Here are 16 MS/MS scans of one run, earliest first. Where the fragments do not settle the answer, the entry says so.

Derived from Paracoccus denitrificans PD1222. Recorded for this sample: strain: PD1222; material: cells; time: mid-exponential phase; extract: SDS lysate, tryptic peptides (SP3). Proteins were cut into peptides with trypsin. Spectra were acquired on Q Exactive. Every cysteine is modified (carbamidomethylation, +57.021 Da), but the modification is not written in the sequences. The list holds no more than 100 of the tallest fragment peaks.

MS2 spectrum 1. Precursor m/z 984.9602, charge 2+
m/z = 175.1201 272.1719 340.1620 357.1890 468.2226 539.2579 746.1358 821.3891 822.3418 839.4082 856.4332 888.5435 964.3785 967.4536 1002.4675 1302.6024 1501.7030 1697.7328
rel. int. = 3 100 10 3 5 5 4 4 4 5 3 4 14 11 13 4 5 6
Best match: TTHQAQTAQPQFGDADPR - 90%
Interpreted peaks: 175.1201 = y1 | 272.1719 = y2 | 340.1620 = b3 | 468.2226 = b4 | 539.2579 = b5 | 821.3891 = b8-H2O | 839.4082 = b8 | 967.4536 = b9 | 1002.4675 = y9 | 1302.6024 = y12 | 1501.7030 = y14 | 1697.7328 = b16

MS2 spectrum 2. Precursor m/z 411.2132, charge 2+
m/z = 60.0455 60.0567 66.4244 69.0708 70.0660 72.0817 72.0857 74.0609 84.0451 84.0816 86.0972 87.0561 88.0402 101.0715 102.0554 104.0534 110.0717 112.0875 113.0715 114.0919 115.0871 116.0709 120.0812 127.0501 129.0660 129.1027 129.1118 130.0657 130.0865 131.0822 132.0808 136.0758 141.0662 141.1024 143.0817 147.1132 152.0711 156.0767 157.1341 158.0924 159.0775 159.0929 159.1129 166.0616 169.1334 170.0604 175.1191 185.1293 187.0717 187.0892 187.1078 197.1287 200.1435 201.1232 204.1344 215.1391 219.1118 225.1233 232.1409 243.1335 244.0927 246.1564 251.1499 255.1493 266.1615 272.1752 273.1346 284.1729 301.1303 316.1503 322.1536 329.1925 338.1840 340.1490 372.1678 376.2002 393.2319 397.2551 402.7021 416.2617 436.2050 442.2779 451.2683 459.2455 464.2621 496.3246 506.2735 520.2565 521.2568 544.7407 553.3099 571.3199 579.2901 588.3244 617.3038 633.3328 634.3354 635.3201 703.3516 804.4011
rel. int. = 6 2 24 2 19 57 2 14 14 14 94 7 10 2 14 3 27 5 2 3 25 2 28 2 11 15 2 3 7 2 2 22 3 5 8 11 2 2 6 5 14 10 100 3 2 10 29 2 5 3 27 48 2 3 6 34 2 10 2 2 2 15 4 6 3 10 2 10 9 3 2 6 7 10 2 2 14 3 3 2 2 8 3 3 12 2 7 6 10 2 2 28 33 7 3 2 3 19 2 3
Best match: EIDAFAR - 75% / SVELAM(ox)R - 15%
The fragments do not clearly separate these candidates.
Interpreted peaks for the leading candidate: 84.0451 = E-H2O immonium | 86.0972 = L/I immonium | 88.0402 = D immonium | 102.0554 = a1 | 112.0875 = R-NH3 immonium | 120.0812 = F immonium | 158.0924 = y1-NH3 | 175.1191 = y1 | 215.1391 = a2 | 225.1233 = b2-H2O | 243.1335 = b2 | 246.1564 = y2 | 340.1490 = b3-H2O | 376.2002 = y3-NH3 | 402.7021 = parent-NH3²⁺ | 464.2621 = y4 | 579.2901 = y5

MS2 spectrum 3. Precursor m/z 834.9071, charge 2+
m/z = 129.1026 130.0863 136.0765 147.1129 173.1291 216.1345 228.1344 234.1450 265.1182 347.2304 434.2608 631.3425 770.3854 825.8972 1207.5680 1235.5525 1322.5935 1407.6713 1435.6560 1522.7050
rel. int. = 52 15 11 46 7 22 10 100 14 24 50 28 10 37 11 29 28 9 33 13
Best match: EYDENDRLTVSLSK - 90%
Interpreted peaks: 129.1026 = y1-H2O | 130.0863 = y1-NH3 | 136.0765 = Y immonium | 147.1129 = y1 | 216.1345 = y2-H2O | 234.1450 = y2 | 265.1182 = a2 | 347.2304 = y3 | 434.2608 = y4 | 631.3425 = y11²⁺ | 770.3854 = y13²⁺ | 825.8972 = parent-H2O²⁺ | 1207.5680 = a10 | 1235.5525 = b10 | 1322.5935 = b11 | 1407.6713 = a12 | 1435.6560 = b12 | 1522.7050 = b13

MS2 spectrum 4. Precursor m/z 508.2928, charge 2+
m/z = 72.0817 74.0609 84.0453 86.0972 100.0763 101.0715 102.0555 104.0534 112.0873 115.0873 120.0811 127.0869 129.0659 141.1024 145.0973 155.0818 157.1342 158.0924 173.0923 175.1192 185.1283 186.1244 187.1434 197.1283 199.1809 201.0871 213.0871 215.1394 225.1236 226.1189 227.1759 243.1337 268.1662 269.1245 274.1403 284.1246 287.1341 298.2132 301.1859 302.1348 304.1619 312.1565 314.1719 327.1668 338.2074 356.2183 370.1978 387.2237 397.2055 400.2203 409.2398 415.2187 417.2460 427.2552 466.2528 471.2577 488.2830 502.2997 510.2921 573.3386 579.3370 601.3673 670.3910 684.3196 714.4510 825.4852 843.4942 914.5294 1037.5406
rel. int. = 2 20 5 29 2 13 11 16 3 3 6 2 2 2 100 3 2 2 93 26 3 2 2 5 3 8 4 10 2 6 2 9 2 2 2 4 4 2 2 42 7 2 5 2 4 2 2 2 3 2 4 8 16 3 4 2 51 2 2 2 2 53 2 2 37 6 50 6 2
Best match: TAELLAIER - 99%
Interpreted peaks: 74.0609 = a1 | 84.0453 = E-H2O immonium | 86.0972 = L/I immonium | 102.0555 = E immonium | 112.0873 = R-NH3 immonium | 145.0973 = a2 | 155.0818 = b2-H2O | 157.1342 = internal LA-CO | 158.0924 = y1-NH3 | 173.0923 = b2 | 175.1192 = y1 | 185.1283 = internal LA | 199.1809 = internal LL-CO | 201.0871 = internal AE | 215.1394 = internal EL-CO | 225.1236 = internal EL-H2O | 227.1759 = internal LL | 243.1337 = internal EL | 274.1403 = a3 | 284.1246 = b3-H2O | 287.1341 = y2-NH3 | 298.2132 = internal LLA | 301.1859 = y5²⁺ | 302.1348 = b3 | 304.1619 = y2 | 314.1719 = internal AEL | 338.2074 = internal ELL-H2O | 356.2183 = internal ELL | 387.2237 = a4 | 397.2055 = b4-H2O | 400.2203 = y3-NH3 | 415.2187 = b4 | 417.2460 = y3 | 427.2552 = internal AELL | 471.2577 = y4-NH3 | 488.2830 = y4 | 510.2921 = b5-H2O | 601.3673 = y5 | 714.4510 = y6 | 825.4852 = y7-H2O | 843.4942 = y7 | 914.5294 = y8

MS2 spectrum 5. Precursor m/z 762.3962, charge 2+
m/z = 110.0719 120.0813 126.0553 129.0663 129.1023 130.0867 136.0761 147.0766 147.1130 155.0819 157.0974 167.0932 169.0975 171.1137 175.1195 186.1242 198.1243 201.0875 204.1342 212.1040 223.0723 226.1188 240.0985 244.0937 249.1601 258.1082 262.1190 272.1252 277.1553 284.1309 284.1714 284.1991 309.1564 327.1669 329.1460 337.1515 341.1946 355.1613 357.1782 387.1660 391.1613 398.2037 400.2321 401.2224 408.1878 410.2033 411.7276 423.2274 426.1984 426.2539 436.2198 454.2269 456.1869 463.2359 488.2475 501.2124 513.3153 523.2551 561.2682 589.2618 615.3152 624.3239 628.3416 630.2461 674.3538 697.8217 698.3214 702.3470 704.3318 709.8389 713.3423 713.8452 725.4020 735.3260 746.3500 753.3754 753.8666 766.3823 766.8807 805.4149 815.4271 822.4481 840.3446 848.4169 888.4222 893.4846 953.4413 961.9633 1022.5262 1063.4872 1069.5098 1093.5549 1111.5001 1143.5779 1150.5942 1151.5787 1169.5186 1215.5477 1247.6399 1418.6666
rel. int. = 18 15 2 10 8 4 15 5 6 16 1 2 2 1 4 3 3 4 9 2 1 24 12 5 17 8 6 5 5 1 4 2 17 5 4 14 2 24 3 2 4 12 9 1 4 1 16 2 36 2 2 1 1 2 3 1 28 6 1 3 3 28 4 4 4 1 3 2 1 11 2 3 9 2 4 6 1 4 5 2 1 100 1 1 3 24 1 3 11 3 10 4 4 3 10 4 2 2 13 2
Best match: YLPGAEAPPDLPAGR - 99%
Interpreted peaks: 129.0663 = internal GA | 136.0761 = Y immonium | 155.0819 = internal PG | 169.0975 = internal AP | 175.1195 = y1 | 201.0875 = internal AE | 226.1188 = internal PGA | 240.0985 = internal GAE-H2O | 249.1601 = a2 | 258.1082 = internal GAE | 272.1252 = internal AEA | 277.1553 = b2 | 329.1460 = internal GAEA | 355.1613 = internal PGAE | 400.2321 = y4 | 411.7276 = y8²⁺ | 423.2274 = internal PPDL | 426.1984 = internal PGAEA | 513.3153 = y5 | 523.2551 = internal PGAEAP | 615.3152 = y13-H2O²⁺ | 624.3239 = y13²⁺ | 628.3416 = y6 | 674.3538 = a7 | 702.3470 = b7 | 725.4020 = y7 | 805.4149 = y8-NH3 | 822.4481 = y8 | 893.4846 = y9 | 1022.5262 = y10 | 1150.5942 = y12 | 1247.6399 = y13

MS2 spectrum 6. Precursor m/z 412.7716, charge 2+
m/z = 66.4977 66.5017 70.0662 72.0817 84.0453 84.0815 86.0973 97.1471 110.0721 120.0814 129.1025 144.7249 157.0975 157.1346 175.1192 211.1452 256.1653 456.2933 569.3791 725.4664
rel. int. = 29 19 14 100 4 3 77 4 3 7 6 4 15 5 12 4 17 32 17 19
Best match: VGVLPAIR - 85%
Interpreted peaks: 70.0662 = P immonium | 72.0817 = V immonium | 86.0973 = L/I immonium | 129.1025 = a2 | 157.0975 = b2 | 175.1192 = y1 | 211.1452 = internal LP | 256.1653 = b3 | 456.2933 = y4 | 569.3791 = y5 | 725.4664 = y7

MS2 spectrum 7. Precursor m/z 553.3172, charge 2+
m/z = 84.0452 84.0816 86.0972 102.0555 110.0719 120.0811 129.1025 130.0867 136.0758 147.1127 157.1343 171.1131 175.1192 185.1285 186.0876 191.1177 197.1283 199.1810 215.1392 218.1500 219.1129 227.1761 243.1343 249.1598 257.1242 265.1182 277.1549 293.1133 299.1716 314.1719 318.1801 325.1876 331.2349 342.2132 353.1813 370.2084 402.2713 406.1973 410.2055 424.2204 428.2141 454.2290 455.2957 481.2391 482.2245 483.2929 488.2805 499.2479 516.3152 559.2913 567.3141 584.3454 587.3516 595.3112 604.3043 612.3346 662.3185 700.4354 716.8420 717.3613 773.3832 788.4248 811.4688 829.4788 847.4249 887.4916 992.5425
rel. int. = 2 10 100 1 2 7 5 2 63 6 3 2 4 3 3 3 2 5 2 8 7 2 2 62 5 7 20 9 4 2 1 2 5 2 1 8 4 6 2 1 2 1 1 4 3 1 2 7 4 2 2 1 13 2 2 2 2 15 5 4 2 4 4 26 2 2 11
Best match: IYELANAIAK - 99%
Interpreted peaks: 84.0452 = E-H2O immonium | 84.0816 = K-NH3 immonium | 86.0972 = L/I immonium | 102.0555 = E immonium | 129.1025 = y1-H2O | 130.0867 = y1-NH3 | 136.0758 = Y immonium | 147.1127 = y1 | 157.1343 = internal LA-CO | 185.1285 = internal LA | 186.0876 = internal AN | 215.1392 = internal EL-CO | 218.1500 = y2 | 243.1343 = internal EL | 249.1598 = a2 | 257.1242 = internal ANA | 265.1182 = internal YE-CO | 277.1549 = b2 | 293.1133 = internal YE | 299.1716 = internal LAN | 314.1719 = internal ELA | 331.2349 = y3 | 370.2084 = internal LANA | 402.2713 = y4 | 406.1973 = b3 | 428.2141 = internal ELAN | 516.3152 = y5 | 587.3516 = y6 | 700.4354 = y7 | 811.4688 = y8-H2O | 829.4788 = y8 | 992.5425 = y9

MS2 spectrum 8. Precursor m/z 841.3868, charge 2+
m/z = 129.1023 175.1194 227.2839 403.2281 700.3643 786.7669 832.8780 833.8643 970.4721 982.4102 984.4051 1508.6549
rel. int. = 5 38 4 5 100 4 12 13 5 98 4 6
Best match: RMTEFMADPAEIDR - 60%
Interpreted peaks: 175.1194 = y1 | 403.2281 = y3 | 700.3643 = y6 | 832.8780 = parent-NH3²⁺ | 982.4102 = b8 | 1508.6549 = y13-NH3

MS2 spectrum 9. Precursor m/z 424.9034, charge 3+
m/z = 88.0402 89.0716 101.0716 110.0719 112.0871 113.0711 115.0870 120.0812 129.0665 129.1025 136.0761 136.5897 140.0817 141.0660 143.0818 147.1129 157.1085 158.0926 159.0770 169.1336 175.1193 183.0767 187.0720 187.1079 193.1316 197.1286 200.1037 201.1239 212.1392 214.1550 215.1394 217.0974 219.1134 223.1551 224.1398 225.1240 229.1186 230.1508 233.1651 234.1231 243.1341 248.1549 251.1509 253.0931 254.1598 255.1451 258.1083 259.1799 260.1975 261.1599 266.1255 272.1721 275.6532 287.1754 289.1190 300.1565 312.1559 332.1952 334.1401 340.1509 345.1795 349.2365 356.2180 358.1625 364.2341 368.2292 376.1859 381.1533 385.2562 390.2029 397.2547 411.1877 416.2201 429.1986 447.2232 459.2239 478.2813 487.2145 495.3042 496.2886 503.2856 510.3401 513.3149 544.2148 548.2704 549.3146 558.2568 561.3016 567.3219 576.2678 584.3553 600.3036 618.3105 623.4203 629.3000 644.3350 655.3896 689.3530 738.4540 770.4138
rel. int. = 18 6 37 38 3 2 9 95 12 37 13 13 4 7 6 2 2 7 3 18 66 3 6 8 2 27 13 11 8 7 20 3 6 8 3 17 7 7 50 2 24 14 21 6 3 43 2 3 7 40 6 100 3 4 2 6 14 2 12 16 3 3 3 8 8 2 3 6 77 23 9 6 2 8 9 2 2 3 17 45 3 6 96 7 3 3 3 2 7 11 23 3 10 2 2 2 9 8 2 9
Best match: FLELDAAQLPR - 99%
Interpreted peaks: 88.0402 = D immonium | 101.0716 = Q immonium | 112.0871 = R-NH3 immonium | 115.0870 = internal AA-CO | 120.0812 = F immonium | 136.5897 = y2²⁺ | 143.0818 = internal AA | 157.1085 = y1-H2O | 158.0926 = y1-NH3 | 159.0770 = internal DA-CO | 175.1193 = y1 | 187.0720 = internal DA | 193.1316 = y3²⁺ | 200.1037 = internal AQ | 201.1239 = internal LD-CO | 215.1394 = internal LE-CO | 225.1240 = internal LE-H2O | 229.1186 = internal LD | 233.1651 = a2 | 243.1341 = internal LE | 254.1598 = y2-H2O | 255.1451 = y2-NH3 | 258.1083 = internal DAA | 261.1599 = b2 | 272.1721 = y2 | 300.1565 = internal LDA | 340.1509 = internal ELD-H2O | 356.2180 = internal LEL | 358.1625 = internal ELD | 368.2292 = y3-NH3 | 385.2562 = y3 | 390.2029 = b3 | 429.1986 = internal ELDA | 495.3042 = y4-H2O | 496.2886 = y4-NH3 | 503.2856 = b4 | 513.3149 = y4 | 567.3219 = y5-NH3 | 584.3553 = y5 | 600.3036 = b5-H2O | 618.3105 = b5 | 655.3896 = y6 | 689.3530 = b6 | 770.4138 = y7

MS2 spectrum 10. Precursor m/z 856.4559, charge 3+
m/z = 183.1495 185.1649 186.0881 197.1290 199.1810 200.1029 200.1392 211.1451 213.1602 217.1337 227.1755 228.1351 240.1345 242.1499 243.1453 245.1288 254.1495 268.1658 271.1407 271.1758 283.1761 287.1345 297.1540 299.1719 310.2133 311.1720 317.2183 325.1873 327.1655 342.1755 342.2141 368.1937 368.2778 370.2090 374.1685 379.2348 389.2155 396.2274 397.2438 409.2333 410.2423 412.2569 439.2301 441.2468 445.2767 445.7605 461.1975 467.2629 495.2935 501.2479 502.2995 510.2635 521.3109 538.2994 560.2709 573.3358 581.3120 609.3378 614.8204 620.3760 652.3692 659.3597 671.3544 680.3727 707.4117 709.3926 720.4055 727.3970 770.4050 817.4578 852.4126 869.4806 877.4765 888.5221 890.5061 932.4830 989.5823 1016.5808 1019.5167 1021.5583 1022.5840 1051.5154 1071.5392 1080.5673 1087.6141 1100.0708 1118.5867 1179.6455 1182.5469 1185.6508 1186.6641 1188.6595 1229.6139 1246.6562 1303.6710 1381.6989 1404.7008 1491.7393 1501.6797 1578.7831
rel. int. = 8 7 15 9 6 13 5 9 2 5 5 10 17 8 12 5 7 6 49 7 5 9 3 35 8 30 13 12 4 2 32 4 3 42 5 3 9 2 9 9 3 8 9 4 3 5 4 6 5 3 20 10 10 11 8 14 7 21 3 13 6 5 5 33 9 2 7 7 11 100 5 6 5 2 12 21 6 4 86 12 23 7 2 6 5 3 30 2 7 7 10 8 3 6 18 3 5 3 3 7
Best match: VAAGAPAAAPIVSSTGQVSDPFAGQGIK - 99%
Interpreted peaks: 183.1495 = internal PI-CO | 186.0881 = internal GQ | 200.1029 = internal AAG | 200.1392 = internal QV-CO | 211.1451 = internal PI | 217.1337 = internal PF-CO | 228.1351 = internal QV | 240.1345 = internal APA | 242.1499 = b3 | 245.1288 = internal PF | 271.1407 = internal AAGA | 271.1758 = a4 | 287.1345 = internal TGQ | 297.1540 = internal AGAP | 299.1719 = b4 | 310.2133 = internal PIV | 311.1720 = internal APAA | 317.2183 = y3 | 342.2141 = a5 | 370.2090 = b5 | 374.1685 = internal STGQ | 397.2438 = internal PIVS | 409.2333 = y8²⁺ | 445.2767 = y4 | 467.2629 = b6 | 501.2479 = internal PFAGQ | 502.2995 = y5 | 510.2635 = y10²⁺ | 521.3109 = internal PAAAPI | 538.2994 = b7 | 573.3358 = y6 | 609.3378 = b8 | 614.8204 = y12-H2O²⁺ | 680.3727 = b9 | 720.4055 = y7 | 817.4578 = y8 | 890.5061 = b11 | 932.4830 = y9 | 989.5823 = b12 | 1019.5167 = y10 | 1118.5867 = y11 | 1229.6139 = y12-NH3 | 1246.6562 = y12 | 1303.6710 = y13 | 1404.7008 = y14 | 1491.7393 = y15 | 1578.7831 = y16
Further peaks fit a co-eluting peptide: LVQALTAQGTEVLLTR (2+), giving 213.1602 = b2 | 412.2569 = b4 | 888.5221 = y8 | 1016.5808 = y9 | 1087.6141 = y10 | 1188.6595 = y11

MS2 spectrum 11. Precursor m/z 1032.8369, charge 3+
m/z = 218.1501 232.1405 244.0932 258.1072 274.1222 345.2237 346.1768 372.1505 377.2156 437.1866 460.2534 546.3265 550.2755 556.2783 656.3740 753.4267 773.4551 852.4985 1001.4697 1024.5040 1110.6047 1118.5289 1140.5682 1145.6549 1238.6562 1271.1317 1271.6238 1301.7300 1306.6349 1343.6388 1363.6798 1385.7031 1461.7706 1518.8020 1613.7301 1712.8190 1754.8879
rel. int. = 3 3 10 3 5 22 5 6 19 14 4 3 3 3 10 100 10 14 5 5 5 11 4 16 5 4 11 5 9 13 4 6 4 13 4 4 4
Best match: DGAQLADFSGRPQPGDVFEEQVPPVDLGR - 99%
Interpreted peaks: 232.1405 = y2 | 244.0932 = b3 | 258.1072 = internal EQ | 345.2237 = y3 | 372.1505 = b4 | 377.2156 = y7²⁺ | 460.2534 = y4 | 556.2783 = b6 | 656.3740 = y6 | 753.4267 = y7 | 852.4985 = y8 | 1118.5289 = b11 | 1238.6562 = y11 | 1271.1317 = y23²⁺ | 1271.6238 = y23²⁺ iso1 | 1306.6349 = y24²⁺ | 1343.6388 = b13 | 1385.7031 = y12

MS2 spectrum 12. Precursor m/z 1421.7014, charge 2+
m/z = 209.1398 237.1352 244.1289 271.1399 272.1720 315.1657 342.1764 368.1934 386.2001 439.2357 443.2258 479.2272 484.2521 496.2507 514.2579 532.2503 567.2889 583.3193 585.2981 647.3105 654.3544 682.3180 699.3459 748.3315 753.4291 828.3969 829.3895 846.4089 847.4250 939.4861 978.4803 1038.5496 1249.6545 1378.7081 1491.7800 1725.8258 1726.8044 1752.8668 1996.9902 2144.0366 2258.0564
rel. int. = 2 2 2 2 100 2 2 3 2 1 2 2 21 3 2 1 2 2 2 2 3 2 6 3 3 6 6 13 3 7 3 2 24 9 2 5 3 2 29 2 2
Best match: TAAAQAANFPFCTIEPNVGEVAVPDPR - 99%
Interpreted peaks: 244.1289 = b3 | 271.1399 = internal AAQ | 272.1720 = y2 | 315.1657 = b4 | 342.1764 = internal AAAQ | 368.1934 = internal PNVG | 443.2258 = b5 | 484.2521 = y4 | 496.2507 = b6-H2O | 514.2579 = b6 | 567.2889 = b7-H2O | 583.3193 = y5 | 585.2981 = b7 | 654.3544 = y6 | 682.3180 = b8-NH3 | 699.3459 = b8 | 748.3315 = internal PFCTIE | 753.4291 = y7 | 828.3969 = b9-H2O | 829.3895 = b9-NH3 | 846.4089 = b9 | 939.4861 = y9 | 1038.5496 = y10 | 1249.6545 = y12 | 1378.7081 = y13 | 1491.7800 = y14 | 1752.8668 = y16 | 1996.9902 = y18 | 2144.0366 = y19 | 2258.0564 = y20

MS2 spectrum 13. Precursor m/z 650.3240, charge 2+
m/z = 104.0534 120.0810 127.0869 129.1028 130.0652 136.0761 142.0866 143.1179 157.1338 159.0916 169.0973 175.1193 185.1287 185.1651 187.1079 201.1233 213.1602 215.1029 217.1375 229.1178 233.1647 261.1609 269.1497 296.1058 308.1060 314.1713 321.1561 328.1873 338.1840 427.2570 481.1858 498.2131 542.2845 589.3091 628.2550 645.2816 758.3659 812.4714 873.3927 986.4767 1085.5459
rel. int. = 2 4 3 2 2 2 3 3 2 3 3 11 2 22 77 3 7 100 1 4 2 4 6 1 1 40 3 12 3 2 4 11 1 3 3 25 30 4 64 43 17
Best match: DVVIDIFCYR - 99%
Interpreted peaks: 120.0810 = F immonium | 136.0761 = Y immonium | 175.1193 = y1 | 185.1651 = internal VI-CO | 187.1079 = a2 | 201.1233 = internal ID-CO | 213.1602 = internal VI | 215.1029 = b2 | 229.1178 = internal ID | 233.1647 = internal IF-CO | 261.1609 = internal IF | 308.1060 = internal FC | 314.1713 = b3 | 321.1561 = y2-NH3 | 328.1873 = internal VID | 338.1840 = y2 | 427.2570 = b4 | 481.1858 = y3-NH3 | 498.2131 = y3 | 542.2845 = b5 | 628.2550 = y4-NH3 | 645.2816 = y4 | 758.3659 = y5 | 873.3927 = y6 | 986.4767 = y7 | 1085.5459 = y8

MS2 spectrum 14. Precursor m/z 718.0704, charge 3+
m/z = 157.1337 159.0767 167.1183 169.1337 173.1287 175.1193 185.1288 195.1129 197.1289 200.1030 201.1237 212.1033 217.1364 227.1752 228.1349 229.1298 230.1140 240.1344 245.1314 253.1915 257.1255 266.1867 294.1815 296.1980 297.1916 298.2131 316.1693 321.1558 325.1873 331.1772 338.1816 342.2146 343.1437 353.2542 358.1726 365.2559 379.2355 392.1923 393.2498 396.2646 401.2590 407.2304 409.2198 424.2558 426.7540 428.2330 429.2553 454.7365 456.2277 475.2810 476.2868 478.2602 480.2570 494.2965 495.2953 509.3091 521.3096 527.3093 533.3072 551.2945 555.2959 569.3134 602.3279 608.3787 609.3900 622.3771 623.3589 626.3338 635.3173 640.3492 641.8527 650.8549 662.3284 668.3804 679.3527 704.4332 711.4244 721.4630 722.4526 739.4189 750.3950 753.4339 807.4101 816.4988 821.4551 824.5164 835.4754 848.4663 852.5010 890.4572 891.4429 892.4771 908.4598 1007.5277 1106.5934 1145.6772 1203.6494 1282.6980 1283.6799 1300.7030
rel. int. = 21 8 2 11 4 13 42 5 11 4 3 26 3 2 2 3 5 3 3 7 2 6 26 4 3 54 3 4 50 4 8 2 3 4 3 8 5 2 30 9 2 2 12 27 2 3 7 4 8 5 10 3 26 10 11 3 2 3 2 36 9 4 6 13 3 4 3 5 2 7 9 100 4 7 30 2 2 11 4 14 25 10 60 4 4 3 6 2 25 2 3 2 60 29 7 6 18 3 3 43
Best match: AIIMPNLVPPVVTGAQAAAYR - 99%
Interpreted peaks: 157.1337 = a2 | 159.0767 = internal TG | 167.1183 = b2-H2O | 169.1337 = internal VP-CO | 173.1287 = internal VT-CO | 175.1193 = y1 | 185.1288 = b2 | 195.1129 = internal PP | 197.1289 = internal VP | 200.1030 = internal AQ | 201.1237 = internal VT | 212.1033 = internal PN | 217.1364 = internal IM-CO | 227.1752 = internal II | 228.1349 = internal NL | 230.1140 = internal TGA | 245.1314 = internal IM | 257.1255 = internal GAQ | 294.1815 = internal VPP | 296.1980 = internal PVV | 298.2131 = b3 | 321.1558 = y2-NH3 | 325.1873 = internal PNL | 338.1816 = y2 | 343.1437 = internal MPN | 358.1726 = internal TGAQ | 392.1923 = y3-NH3 | 393.2498 = internal VPPV | 401.2590 = a4 | 409.2198 = y3 | 424.2558 = internal PNLV | 429.2553 = b4 | 454.7365 = y9²⁺ | 456.2277 = internal IMPN | 480.2570 = y4 | 494.2965 = internal PPVVT | 521.3096 = internal PNLVP | 551.2945 = y5 | 602.3279 = y12²⁺ | 640.3492 = b6 | 641.8527 = y13-H2O²⁺ | 650.8549 = y13²⁺ | 662.3284 = y6-NH3 | 679.3527 = y6 | 750.3950 = y7 | 753.4339 = b7 | 807.4101 = y8 | 835.4754 = b8-NH3 | 852.5010 = b8 | 890.4572 = y9-H2O | 908.4598 = y9 | 1007.5277 = y10 | 1106.5934 = y11 | 1145.6772 = b11 | 1203.6494 = y12 | 1282.6980 = y13-H2O | 1283.6799 = y13-NH3 | 1300.7030 = y13

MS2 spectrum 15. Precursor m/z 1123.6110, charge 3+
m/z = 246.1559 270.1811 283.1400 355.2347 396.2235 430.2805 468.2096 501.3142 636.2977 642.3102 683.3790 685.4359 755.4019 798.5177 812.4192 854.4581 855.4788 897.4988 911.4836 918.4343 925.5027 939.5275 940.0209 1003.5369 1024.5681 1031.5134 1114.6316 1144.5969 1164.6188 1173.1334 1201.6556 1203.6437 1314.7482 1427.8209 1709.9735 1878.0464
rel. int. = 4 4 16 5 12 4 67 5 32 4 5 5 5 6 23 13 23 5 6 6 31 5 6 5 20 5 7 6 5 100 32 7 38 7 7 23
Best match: VAVLAGGDELVPPGTDPAPGQIISSNDIAIAALAR - 90%
Interpreted peaks: 246.1559 = y2 | 270.1811 = b3 | 283.1400 = internal PGQ | 355.2347 = internal QII | 396.2235 = internal PGQI | 430.2805 = y4 | 468.2096 = internal PPGTD | 501.3142 = y5 | 683.3790 = b8 | 685.4359 = y7 | 798.5177 = y8 | 812.4192 = b9 | 855.4788 = y17²⁺ | 925.5027 = b10 | 939.5275 = y19²⁺ | 940.0209 = y19²⁺ iso1 | 1024.5681 = b11 | 1114.6316 = y11 | 1164.6188 = y24-NH3²⁺ | 1173.1334 = y24²⁺ | 1201.6556 = y12 | 1314.7482 = y13 | 1427.8209 = y14 | 1709.9735 = y17 | 1878.0464 = y19

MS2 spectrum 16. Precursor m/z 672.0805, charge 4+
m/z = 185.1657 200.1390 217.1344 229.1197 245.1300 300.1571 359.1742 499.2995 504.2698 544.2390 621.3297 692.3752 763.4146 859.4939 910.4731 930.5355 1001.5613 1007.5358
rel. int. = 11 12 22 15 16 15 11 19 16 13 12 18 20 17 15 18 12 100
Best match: EAGFAAFDNVAGGETAGIPFAAFVAER - 60%
Interpreted peaks: 217.1344 = internal PF-CO | 229.1197 = y4-NH3²⁺ | 245.1300 = internal PF | 300.1571 = internal VAE | 504.2698 = y9²⁺ | 621.3297 = y5 | 692.3752 = y6 | 763.4146 = y7 | 910.4731 = y8 | 1007.5358 = y9